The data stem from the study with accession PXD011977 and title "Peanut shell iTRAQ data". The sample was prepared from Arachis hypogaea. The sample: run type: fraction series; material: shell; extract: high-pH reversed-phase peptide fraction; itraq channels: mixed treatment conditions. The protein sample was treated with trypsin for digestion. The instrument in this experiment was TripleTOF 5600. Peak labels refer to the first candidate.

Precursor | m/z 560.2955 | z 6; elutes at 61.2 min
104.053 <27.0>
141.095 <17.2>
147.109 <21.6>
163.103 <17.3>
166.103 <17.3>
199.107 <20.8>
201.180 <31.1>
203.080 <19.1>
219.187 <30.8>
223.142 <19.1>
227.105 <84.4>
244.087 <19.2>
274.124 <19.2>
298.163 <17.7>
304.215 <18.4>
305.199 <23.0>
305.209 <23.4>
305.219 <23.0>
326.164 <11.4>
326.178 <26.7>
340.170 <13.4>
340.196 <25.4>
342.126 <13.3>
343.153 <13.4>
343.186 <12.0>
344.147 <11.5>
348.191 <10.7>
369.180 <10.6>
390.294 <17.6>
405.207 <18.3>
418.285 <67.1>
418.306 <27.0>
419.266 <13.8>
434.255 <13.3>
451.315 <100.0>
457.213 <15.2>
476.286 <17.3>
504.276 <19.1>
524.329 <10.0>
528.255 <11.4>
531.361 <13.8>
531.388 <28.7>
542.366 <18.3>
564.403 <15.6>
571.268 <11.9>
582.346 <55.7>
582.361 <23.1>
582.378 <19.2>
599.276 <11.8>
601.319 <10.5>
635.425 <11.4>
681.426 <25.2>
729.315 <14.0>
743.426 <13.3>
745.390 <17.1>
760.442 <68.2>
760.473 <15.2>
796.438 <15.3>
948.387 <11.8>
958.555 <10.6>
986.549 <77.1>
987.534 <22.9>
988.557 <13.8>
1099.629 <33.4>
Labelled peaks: y1 at 451.315, y2 at 582.361, y3 at 681.426, y4 at 796.438, b2 at 531.388, b4 at 760.442, b6 at 986.549, b7 at 1099.629, b4-NH3 at 743.426, a6 at 958.555, int(MAA) at 274.124, int(PEVM) at 457.213, imm. M at 104.053
Hits:
1. (itraq8)-ILNDPELMAAFSDPEVMAALQDVMK(itraq8) | 90%
Mods: an iTRAQ 8-plex tag on the N-terminus and an iTRAQ 8-plex tag on K25
Theoretical neutral mass: 3355.7327 Da
Matched intensity: 31%
Cleavages seen: 8 of 24
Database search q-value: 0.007
Observed mass: 3355.729 Da
Residues the ladder does not order: I1-L2, N3-D4, P5-E6, M8-Q21